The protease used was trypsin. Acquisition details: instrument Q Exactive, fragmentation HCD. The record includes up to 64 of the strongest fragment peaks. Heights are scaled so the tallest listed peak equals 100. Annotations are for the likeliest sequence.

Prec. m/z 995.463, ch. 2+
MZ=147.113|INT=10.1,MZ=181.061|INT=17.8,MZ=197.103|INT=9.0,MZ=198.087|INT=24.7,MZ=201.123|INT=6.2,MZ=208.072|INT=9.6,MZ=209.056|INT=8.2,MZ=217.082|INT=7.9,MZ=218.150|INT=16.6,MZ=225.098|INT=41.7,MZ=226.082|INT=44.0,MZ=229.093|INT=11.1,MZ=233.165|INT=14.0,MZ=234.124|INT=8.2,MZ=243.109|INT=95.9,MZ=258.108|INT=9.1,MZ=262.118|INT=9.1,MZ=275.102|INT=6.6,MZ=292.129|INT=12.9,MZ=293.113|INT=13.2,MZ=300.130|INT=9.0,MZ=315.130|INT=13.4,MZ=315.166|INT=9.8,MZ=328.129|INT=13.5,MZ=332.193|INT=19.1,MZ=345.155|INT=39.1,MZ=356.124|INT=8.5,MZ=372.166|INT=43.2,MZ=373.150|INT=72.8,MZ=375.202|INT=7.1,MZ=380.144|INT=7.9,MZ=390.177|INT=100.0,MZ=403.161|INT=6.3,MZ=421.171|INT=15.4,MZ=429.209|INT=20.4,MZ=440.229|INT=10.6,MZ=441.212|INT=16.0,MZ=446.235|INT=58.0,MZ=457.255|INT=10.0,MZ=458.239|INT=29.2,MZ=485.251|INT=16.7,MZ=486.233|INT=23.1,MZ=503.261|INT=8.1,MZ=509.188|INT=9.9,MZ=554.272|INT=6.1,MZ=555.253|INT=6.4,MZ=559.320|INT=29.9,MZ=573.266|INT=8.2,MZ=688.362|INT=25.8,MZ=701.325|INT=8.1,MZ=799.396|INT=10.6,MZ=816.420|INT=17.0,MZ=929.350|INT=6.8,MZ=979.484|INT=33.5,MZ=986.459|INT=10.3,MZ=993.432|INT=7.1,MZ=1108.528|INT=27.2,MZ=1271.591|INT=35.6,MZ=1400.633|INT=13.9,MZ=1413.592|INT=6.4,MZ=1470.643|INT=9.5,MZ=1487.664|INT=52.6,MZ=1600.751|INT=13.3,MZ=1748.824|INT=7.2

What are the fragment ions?
147.113 (y1 +K), 218.150 (y2 +A), 332.193 (y3 +N), 446.235 (y4 +N), 559.320 (y5 +I), 688.362 (y6 +E), 816.420 (y7 +Q), 979.484 (y8 +Y), 1108.528 (y9 +E), 1271.591 (y10 +Y), 1400.633 (y11 +E), 1487.664 (y12 +S), 1600.751 (y13 +I), 243.109 (b2 +QN), 390.177 (b3 +F), 503.261 (b4 +I), 201.123 (y2-NH3), 315.166 (y3-NH3), 429.209 (y4-NH3), 799.396 (y7-NH3), 1470.643 (y12-NH3), 225.098 (b2-H2O), 226.082 (b2-NH3), 372.166 (b3-H2O), 373.150 (b3-NH3), 485.251 (b4-H2O), 486.233 (b4-NH3), 573.266 (b5-NH3), 701.325 (b6-H2O), 993.432 (b8-H2O), 1413.592 (b11-H2O), 986.459 (precursor-H2O++), 217.082 (int(SE)), 229.093 (int(NN)), 234.124 (int(NF-CO)), 258.108 (int(QE)), 262.118 (int(NF)), 275.102 (int(EY-H2O)), 292.129 (int(YQ)), 293.113 (int(EY)), 300.130 (int(NNA)), 375.202 (int(NFI)), 380.144 (int(SEY)), 403.161 (int(EYQ-H2O)), 421.171 (int(EYQ)), 509.188 (int(SEYE))

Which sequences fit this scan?
QNFISEYEYQEINNAK
Confidence: confident

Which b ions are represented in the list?
b2, b3 and b4.

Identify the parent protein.
Exported protein (VSAL_II0969, B6ESN2), residues 109 to 124.

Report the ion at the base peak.
Identity of m/z 390.177: b3 - the first 3 residues (QNF), charge 1+.

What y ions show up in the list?
y1, y2, y3, y4, y5, y6, y7, y8, y9, y10, y11, y12 and y13.